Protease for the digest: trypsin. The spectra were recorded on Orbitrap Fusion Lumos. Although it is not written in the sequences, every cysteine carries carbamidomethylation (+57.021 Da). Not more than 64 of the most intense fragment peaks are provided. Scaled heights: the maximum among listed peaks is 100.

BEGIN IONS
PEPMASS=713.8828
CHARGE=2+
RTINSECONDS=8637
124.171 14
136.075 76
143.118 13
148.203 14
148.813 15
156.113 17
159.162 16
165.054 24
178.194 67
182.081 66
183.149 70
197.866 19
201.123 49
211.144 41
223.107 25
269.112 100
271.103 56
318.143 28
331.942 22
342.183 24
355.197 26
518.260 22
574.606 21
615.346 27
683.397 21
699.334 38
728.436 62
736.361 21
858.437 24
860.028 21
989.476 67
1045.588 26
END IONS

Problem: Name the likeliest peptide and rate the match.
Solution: SPGIIFIPGYLSY [0.99]

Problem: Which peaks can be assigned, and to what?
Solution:
y1 +Y	182.081
y2 +S	269.112
y6	699.334
b4	355.197
b6 +IF	615.346
b7 +I	728.436
int PGY	318.143
int PGYLS	518.260
immonium Y	136.075

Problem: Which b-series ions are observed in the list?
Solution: b4, b6 and b7.

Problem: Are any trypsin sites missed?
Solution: No, none.